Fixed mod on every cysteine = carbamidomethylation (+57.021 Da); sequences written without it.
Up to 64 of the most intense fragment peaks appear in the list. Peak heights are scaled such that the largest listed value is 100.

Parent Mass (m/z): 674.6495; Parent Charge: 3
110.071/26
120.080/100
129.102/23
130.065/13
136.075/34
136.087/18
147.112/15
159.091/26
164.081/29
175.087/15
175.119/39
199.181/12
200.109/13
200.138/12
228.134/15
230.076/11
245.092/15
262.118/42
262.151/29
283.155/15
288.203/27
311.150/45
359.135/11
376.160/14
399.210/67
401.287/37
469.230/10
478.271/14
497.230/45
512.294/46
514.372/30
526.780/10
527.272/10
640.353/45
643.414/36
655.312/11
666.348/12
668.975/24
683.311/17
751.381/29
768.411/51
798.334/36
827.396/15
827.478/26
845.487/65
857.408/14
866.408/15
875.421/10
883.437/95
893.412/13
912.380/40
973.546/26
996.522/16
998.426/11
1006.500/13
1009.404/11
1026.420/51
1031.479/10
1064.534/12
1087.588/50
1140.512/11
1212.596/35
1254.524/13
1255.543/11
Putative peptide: [Delta:H(2)C(2)]-HFWWDNNLDQQIHSR (likely)
Precursor neutral mass: 2020.927 Da
Peak labels: immonium H at 110.071 | immonium F at 120.080 | a1 at 136.087 | immonium W at 159.091 | b1 at 164.081 | y1 at 175.119 | y3 2+ at 200.109 | int(NL-CO) at 200.138 | int(NL) at 228.134 | int(DN) at 230.076 | y2 at 262.151 | a2 at 283.155 | b2 at 311.150 | y3 at 399.210 | a3 at 469.230 | b3 at 497.230 | y4 at 512.294 | y5 at 640.353 | a4 at 655.312 | p-NH3 3+ at 668.975 | b4 at 683.311 | y6-NH3 at 751.381 | y6 at 768.411 | b5 at 798.334 | y7-NH3 at 866.408 | y7 at 883.437 | b6 at 912.380 | y8 at 996.522 | a7 at 998.426 | b7-NH3 at 1009.404 | b7 at 1026.420 | b9 at 1254.524

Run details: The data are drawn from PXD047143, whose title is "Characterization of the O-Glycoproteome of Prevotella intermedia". Sample organism: Prevotella intermedia ATCC 25611 = DSM 20706. Cells lysed and fractionated; SDS-PAGE into 12 gel segments, in-gel trypsin digestion; Dionex UHPLC with Orbitrap Fusion Lumos, FAIMS, HCD/CID/ETD/EThcD. Sample conditions: strain: ATCC 25611. The sample was digested using trypsin. Analysis was carried out on Orbitrap Fusion Lumos.